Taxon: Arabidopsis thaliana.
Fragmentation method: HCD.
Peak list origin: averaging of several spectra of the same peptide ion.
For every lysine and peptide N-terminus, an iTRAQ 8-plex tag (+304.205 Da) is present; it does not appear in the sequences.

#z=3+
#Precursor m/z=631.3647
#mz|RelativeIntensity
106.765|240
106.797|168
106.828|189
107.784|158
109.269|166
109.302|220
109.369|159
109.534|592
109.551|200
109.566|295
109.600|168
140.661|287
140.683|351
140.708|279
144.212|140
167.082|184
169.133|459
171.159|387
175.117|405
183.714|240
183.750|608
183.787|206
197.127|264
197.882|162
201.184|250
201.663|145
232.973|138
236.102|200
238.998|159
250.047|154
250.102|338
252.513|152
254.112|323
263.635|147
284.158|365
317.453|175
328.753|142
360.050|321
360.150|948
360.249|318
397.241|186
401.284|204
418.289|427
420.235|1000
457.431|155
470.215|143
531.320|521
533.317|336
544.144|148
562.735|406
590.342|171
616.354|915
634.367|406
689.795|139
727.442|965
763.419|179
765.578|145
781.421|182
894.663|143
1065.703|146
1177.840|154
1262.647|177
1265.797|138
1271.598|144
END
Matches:
* DLTFPSSIPVSLVGR (99%)
Modified residues: only the fixed ones; Molecular formula: C79[13C]7H142N21[15N]O25; Calculated mass: 1891.0722 Da; Intensity explained: 30%; Backbone bonds with an ion: 7 of 14; Source protein: Phototropin-2 (PHOT2, P93025); Protein positions: 820-834; Organism: Arabidopsis thaliana; Stretches of unproven order: P5-I8, P9-V10, S11-G14
Peaks accounted for: 175.117 [y1] | 531.320 [y5] | 727.442 [y7] | 420.235 [b1] | 533.317 [b2] | 634.367 [b3] | 781.421 [b4] | 616.354 [b3-H2O] | 763.419 [b4-H2O] | 284.158 [internal PVS] | 397.241 [internal SIPV]